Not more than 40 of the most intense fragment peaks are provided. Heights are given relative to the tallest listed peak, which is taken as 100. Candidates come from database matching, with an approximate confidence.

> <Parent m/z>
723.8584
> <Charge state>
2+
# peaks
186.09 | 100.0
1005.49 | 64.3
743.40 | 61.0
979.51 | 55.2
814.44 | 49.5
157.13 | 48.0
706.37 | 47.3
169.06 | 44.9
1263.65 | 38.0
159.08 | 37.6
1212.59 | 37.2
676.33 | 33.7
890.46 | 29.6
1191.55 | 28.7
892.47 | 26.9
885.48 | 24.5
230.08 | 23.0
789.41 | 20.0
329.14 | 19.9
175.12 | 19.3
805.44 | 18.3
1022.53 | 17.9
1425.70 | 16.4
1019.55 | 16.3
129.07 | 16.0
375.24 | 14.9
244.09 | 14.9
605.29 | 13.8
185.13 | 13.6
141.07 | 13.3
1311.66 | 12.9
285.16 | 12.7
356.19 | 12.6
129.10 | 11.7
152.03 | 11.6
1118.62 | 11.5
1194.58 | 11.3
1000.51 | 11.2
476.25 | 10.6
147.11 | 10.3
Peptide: AALE(cam)DTLAETEAR 90%
Modified residues: carbamidomethylation on E4; Formula: C59H99N17O25; Precursor mass error: +1.7 ppm; Intensity explained: 20%; Cleavages seen: 8 of 12; Residues the ladder does not order: A1-L3, T10-A12
Ions assigned: 175.12 y1, 476.25 y4, 605.29 y5, 676.33 y6, 789.41 y7, 890.46 y8, 1005.49 y9, 1191.55 y10

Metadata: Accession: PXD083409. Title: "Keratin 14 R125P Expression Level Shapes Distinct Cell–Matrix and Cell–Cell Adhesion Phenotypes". The origin of the sample is Homo sapiens. The sample: material: integrin adhesion complexes from keratinocytes; time: 72 h culture; extract: DTBP-crosslinked integrin adhesion complex isolation, in-gel trypsin digestion. The sample was digested using trypsin. The spectra were recorded on Q Exactive HF.